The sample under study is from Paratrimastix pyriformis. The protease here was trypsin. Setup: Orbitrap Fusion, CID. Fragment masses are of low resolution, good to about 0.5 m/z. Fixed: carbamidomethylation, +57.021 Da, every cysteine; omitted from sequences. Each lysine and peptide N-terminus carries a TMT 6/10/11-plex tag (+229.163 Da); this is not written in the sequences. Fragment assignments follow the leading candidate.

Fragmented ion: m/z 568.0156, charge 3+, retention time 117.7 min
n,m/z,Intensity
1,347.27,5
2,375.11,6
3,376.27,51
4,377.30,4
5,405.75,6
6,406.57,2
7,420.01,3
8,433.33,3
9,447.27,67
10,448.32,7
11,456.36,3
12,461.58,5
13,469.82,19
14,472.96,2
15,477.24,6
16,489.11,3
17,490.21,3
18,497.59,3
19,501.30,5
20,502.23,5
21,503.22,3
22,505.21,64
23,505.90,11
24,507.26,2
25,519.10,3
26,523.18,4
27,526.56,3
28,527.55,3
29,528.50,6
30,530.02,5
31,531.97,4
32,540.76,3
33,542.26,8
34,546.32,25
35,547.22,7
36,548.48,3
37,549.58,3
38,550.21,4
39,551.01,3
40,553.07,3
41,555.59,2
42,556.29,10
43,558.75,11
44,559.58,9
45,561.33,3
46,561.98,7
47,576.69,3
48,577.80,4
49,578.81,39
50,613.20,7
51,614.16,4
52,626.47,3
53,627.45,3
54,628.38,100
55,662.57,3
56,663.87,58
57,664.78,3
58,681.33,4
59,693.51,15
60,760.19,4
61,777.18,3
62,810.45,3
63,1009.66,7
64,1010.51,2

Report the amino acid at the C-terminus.
K, that is, lysine.

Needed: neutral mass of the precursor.
1701.025 Da [(m/z − 1.00728) × 3].

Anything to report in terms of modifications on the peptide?
No, nothing to report.

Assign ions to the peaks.
376.27 [y_1]; 447.27 [y_2]; 546.32 [y_3]; 693.51 [y_4]; 456.36 [b_2]; 681.33 [b_5]; 810.45 [b_6]; 469.82 [b_7²⁺]; 1009.66 [b_8]; 505.21 [b_8²⁺]; 578.81 [b_9²⁺]; 628.38 [b_10²⁺]; 663.87 [b_11²⁺]; 377.30 [y_1+i]; 448.32 [y_2+i]; 547.22 [y_3+i]; 1010.51 [b_8+i]

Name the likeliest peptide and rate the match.
LLGPAEQAFVAK
Conf.: very strong, 99%